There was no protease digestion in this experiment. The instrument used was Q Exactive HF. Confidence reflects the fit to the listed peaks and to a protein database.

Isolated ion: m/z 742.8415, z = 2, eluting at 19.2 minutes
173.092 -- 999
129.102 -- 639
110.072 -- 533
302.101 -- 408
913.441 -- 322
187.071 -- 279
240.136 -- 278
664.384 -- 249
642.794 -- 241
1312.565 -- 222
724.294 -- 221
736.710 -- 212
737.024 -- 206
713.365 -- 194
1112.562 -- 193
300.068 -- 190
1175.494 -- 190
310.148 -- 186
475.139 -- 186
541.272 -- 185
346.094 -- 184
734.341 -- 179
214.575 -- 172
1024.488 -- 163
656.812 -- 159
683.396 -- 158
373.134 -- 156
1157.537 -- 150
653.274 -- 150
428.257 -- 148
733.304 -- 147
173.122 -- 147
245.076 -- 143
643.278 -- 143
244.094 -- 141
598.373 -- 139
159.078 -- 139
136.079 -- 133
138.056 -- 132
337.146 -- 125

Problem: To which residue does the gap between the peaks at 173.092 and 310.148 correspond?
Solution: The separation is 137.056, consistent with histidine (H) at residue mass 137.059.

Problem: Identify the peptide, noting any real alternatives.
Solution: GEDAAQAEKFQHPG
Estimated confidence: 99%

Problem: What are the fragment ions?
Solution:
173.09,y2
310.15,y3
713.37,y6
913.44,y8
1112.56,y10
187.07,b2
302.10,b3
373.13,b4
643.28,b7
1175.49,b11
1312.57,b12
656.81,b12^2
1024.49,y9-17
1157.54,b11-18
159.08,a2
734.34,precursor-17^2
245.08,int(ED)
110.07,H immonium